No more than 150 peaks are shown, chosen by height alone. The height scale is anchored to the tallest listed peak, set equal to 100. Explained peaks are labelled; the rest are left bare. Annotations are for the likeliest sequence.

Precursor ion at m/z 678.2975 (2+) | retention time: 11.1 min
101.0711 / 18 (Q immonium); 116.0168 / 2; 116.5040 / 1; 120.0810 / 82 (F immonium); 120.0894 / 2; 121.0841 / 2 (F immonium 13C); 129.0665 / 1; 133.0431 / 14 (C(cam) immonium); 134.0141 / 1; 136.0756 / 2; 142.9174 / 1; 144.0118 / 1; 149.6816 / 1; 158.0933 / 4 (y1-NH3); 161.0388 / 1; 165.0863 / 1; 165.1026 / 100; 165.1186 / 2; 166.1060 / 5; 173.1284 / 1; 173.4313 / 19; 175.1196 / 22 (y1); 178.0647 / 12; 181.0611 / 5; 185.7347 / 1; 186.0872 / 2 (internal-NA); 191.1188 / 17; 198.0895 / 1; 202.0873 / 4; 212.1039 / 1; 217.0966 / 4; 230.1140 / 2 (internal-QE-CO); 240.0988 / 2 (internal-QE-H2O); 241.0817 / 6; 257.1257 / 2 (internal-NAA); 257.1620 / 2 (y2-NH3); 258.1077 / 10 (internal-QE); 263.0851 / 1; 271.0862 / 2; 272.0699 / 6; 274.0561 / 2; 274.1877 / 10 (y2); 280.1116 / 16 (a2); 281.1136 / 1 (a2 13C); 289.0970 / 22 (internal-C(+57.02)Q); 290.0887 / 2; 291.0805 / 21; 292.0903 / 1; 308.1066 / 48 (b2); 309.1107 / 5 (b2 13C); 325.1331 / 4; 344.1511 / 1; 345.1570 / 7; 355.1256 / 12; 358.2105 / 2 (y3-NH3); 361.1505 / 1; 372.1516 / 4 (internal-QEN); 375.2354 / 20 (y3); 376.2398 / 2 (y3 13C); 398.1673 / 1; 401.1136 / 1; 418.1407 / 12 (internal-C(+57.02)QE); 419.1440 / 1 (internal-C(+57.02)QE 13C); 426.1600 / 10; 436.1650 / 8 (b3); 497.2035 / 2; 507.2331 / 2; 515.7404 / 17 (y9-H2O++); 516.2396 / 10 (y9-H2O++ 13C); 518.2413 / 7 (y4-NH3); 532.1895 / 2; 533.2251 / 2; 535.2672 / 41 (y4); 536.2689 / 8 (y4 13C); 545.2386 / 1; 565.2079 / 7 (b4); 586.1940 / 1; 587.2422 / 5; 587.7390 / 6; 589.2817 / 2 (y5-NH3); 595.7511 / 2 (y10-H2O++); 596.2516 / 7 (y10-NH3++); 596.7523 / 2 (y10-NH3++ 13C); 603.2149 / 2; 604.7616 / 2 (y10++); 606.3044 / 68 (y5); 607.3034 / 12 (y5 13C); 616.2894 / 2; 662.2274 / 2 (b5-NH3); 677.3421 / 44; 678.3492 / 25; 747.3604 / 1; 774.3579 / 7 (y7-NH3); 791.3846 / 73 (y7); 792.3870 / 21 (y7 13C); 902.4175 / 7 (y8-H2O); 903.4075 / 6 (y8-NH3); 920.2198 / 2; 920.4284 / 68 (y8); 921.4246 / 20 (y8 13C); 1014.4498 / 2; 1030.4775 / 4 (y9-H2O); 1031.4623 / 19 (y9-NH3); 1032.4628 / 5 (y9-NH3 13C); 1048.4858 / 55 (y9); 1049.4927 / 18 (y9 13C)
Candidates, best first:
1) FC(+57.02)QENAAC(+57.02)TVR 99%
Mass error: +3.4 ppm
Share of listed intensity explained: 69%
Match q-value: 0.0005

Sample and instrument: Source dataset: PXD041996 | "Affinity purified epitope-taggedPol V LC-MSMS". The sample originates from Arabidopsis thaliana. Recorded for this sample: strain: T87 cell line; material: cultured cells; genotype: stably expressing 3xFLAG-10xHis-NRPE1 and GFP; extract: anti-FLAG affinity purified Pol V complex; medium: JPL3 medium. The enzyme used for digestion was trypsin. Instrument: Q Exactive; fragmentation: HCD.